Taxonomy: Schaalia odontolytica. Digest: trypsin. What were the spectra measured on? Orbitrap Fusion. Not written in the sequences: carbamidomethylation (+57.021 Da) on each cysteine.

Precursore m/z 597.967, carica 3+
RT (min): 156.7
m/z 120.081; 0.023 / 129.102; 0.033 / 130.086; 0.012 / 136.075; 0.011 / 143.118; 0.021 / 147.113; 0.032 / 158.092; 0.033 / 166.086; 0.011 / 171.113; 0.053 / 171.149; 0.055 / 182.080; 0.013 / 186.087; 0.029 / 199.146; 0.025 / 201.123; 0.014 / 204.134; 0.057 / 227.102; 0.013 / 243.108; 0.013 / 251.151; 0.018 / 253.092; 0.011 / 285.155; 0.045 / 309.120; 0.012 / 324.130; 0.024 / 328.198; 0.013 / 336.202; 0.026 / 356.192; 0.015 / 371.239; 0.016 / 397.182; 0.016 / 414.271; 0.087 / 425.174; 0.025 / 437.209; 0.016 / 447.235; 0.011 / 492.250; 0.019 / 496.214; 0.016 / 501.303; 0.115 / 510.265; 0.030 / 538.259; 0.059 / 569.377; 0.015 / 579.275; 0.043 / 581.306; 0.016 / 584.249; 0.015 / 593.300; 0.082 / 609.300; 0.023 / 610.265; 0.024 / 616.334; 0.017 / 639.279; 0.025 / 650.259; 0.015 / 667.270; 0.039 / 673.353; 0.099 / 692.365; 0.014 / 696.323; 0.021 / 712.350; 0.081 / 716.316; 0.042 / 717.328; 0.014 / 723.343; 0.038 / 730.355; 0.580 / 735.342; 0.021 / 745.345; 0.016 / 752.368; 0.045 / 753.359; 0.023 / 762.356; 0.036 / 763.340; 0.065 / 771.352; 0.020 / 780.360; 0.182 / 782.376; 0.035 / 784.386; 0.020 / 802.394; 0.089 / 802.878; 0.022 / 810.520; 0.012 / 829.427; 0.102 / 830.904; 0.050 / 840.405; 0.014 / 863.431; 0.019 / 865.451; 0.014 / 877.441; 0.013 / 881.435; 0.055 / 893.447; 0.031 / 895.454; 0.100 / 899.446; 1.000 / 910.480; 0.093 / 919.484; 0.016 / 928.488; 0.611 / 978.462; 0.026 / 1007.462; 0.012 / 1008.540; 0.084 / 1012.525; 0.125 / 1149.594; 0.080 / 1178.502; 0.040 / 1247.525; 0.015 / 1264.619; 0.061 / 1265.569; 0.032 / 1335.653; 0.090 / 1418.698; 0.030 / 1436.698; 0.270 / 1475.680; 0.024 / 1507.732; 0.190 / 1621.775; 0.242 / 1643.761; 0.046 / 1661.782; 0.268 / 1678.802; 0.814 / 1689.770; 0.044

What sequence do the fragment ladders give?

Taking the precursor at m/z 597.967 with its charge of 3+, we get a neutral mass of 1790.879 Da.

The y series is read from the C-terminus and starts from water plus a proton (19.018):
y1 147.113: +128.095 = K
y2 204.134: +57.021 = G
y4 414.271: +210.137 = a gap that could be L/I + P
y5 501.303: +87.032 = S
y6 616.334: +115.031 = D
y7 673.353: +57.019 = G
y8 802.394: +129.041 = E
y9 899.446: +97.052 = P
y10 1012.525: +113.079 = L/I
y11 1149.594: +137.069 = H
y12 1264.619: +115.025 = D
y13 1335.653: +71.034 = A
y14 1436.698: +101.045 = T
y15 1507.732: +71.034 = A
y16 1621.775: +114.043 = N
y17 1678.802: +57.027 = G
Last y ion to whole peptide (MH+): 113.08 = L/I

Here is the b series, read from the N-terminus and starting from a proton (1.007):
b2 171.113: +170.106 = a gap that could be A + V, or G + L/I
b3 285.155: +114.042 = N
b4 356.192: +71.037 = A
b? 780.360: +424.168 = unidentified residues
b? 893.447: +113.087 = L/I
b? 1475.680: +582.233 = unidentified residues
The whole peptide (MH+ - H2O) lies 298.20 above the last b ion, matching unidentified residues

Across the two ladders, b 1475.680 to the complement of y 414.271: 97.06 = P
Across the two ladders, b 1475.680 to the complement of y 204.134: 113.08 = L/I

The matched peptide reads IGNATADHLPEGDSPLGK and has a calculated mass of 1790.880 Da. These steps cannot tell L from I.

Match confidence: 99%
Peak assignments: y1-H2O (129.10), y1-NH3 (130.09), a2 (143.12), y1 (147.11), NA-CO internal (158.09), b2 (171.11), NA internal (186.09), y2 (204.13), PE internal (227.10), GNA internal (243.11), y5++ (251.15), DH internal (253.09), b3 (285.16), ADH internal (324.13), a4 (328.20), b4 (356.19), y4 (414.27), TADH internal (425.17), y5 (501.30), b6-H2O (510.27), y6 (616.33), y7 (673.35), a8 (752.37), b8-H2O (762.36), b8-NH3 (763.34), b8 (780.36), y8-H2O (784.39), y8 (802.39), y16-NH3++ (802.88), y17-H2O++ (830.90), a9 (865.45), y9-H2O (881.44), b9 (893.45), y9 (899.45), y10 (1012.53), y11 (1149.59), y12 (1264.62), y13 (1335.65), y14-H2O (1418.70), y14 (1436.70), b15 (1475.68), y15 (1507.73), y16 (1621.78), y17-NH3 (1661.78), y17 (1678.80)